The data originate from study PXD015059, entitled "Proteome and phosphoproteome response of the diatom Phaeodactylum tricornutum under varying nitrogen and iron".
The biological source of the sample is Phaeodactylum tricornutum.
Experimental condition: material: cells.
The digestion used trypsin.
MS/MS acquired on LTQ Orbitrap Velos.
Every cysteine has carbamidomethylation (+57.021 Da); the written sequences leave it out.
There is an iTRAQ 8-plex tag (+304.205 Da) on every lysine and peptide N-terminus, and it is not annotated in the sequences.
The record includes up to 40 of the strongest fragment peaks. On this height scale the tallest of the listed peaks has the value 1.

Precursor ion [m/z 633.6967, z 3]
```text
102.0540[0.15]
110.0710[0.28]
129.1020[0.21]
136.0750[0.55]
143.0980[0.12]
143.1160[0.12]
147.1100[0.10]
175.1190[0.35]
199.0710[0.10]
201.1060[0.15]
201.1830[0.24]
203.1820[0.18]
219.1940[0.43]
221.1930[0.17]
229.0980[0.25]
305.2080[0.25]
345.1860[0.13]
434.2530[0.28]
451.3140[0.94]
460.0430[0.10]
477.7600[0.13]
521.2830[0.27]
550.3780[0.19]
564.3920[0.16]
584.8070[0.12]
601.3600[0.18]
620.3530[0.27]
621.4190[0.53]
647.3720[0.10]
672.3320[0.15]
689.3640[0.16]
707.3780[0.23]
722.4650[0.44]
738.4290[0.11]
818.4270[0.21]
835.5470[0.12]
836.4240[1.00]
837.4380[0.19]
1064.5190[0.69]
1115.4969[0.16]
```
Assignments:
imm(E) 102.05
int(PM-CO) 201.11
int(PM) 229.10
intact tag 305.21
b1 434.25
y1 451.31
b2 521.28
y2 564.39
b3 620.35
y3 621.42
b4-H2O 689.36
b4 707.38
y4 722.47
y5 835.55
b5 836.42
b7 1064.52
Ranked matches:
  ESVSEPMLTGLK [confident]
Modifications: only the fixed ones
Formula: C69[13C]14H143N19[15N]2O26S
Mass error: +2.0 ppm
Intensity explained: 56%
Backbone bonds with an ion: 10 of 11
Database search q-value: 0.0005
Measured neutral mass: 1898.068 Da